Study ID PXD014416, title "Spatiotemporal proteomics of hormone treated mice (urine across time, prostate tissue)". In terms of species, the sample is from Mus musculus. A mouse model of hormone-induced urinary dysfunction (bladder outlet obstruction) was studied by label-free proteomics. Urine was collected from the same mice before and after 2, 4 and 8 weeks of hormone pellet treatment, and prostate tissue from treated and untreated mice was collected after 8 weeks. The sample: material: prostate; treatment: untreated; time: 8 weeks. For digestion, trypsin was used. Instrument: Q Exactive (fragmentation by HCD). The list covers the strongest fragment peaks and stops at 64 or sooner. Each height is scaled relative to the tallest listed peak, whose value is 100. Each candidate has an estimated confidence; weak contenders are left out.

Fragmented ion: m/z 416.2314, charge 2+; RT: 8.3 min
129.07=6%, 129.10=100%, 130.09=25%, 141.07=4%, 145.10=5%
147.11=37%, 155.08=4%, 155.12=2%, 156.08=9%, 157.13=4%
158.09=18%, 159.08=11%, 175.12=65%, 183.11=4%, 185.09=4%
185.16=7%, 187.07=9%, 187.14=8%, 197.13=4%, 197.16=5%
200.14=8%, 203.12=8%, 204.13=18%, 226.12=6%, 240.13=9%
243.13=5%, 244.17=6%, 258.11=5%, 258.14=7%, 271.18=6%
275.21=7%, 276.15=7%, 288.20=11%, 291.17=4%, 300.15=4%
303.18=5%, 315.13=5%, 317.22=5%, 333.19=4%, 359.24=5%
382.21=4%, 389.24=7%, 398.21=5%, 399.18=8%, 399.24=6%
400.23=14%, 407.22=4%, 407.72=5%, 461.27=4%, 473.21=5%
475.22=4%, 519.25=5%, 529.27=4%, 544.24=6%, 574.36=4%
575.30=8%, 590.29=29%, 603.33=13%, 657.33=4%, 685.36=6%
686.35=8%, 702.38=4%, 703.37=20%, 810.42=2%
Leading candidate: KQADLEK
Confidence in the match: 99%
Elemental formula: C35H62N10O13 | Theoretical neutral mass: 830.4498 Da | Error: -1.8 ppm | Intensity explained: 34% | Bonds covered: 4 of 6 | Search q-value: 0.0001 | Species: Mus musculus | Precursor neutral mass: 830.448 Da | Order not fixed by the main ion series: K1-Q2, A3-D4
Annotation:
y1-H2O	129.10
y1-NH3	130.09
y1	147.11
b2-NH3	240.13
y2-H2O	258.14
y2	276.15
ADL internal	300.15
QAD internal	315.13
y3	389.24
prec-NH3^2+	407.72
y5	575.30
b6	685.36